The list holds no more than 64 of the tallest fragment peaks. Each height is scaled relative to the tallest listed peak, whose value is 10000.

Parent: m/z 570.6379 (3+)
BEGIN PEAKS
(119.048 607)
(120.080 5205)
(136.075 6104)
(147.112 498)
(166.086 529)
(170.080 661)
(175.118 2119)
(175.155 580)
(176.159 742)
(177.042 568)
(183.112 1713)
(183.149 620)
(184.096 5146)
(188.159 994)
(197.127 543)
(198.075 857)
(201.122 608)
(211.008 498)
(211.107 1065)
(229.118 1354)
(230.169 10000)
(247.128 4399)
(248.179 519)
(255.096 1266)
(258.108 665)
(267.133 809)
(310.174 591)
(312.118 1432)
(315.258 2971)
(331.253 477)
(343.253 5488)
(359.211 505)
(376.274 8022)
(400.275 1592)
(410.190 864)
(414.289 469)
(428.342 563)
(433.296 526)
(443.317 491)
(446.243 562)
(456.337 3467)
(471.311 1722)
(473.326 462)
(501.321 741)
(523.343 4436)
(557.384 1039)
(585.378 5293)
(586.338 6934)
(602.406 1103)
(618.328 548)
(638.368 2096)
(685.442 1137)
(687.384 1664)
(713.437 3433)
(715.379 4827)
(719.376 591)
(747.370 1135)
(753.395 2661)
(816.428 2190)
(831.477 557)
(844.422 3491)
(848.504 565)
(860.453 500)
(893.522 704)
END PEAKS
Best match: (+229.16)-IGADEEIDDFK(+229.16) [0.99]
Mods: a TMT 6/10/11-plex tag on the N-terminus and a TMT 6/10/11-plex tag on K11 | Calculated monoisotopic mass: 1708.8925 Da | Mass error: -0.4 ppm | Bond coverage: 10 of 10 | Protein's organism: Homo sapiens | Precursor neutral mass: 1708.892 Da
Matched peaks:
immonium F: 120.08
ID-CO internal: 201.12
ID internal: 229.12
cleaved tag: 230.17
a1: 315.26
b1: 343.25
y1: 376.27
b2: 400.28
a3: 443.32
b3: 471.31
y2: 523.34
b4: 586.34
y3: 638.37
a5: 687.38
b5: 715.38
y4: 753.40
a6: 816.43
b6: 844.42

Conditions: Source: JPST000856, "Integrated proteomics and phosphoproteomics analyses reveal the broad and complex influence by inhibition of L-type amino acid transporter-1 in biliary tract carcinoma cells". The analysed material came from Homo sapiens. Sample details: strain: KKU-213; material: biliary tract cancer cells; extract: whole proteome. Digestion enzyme: trypsin. Spectrometer: Q Exactive.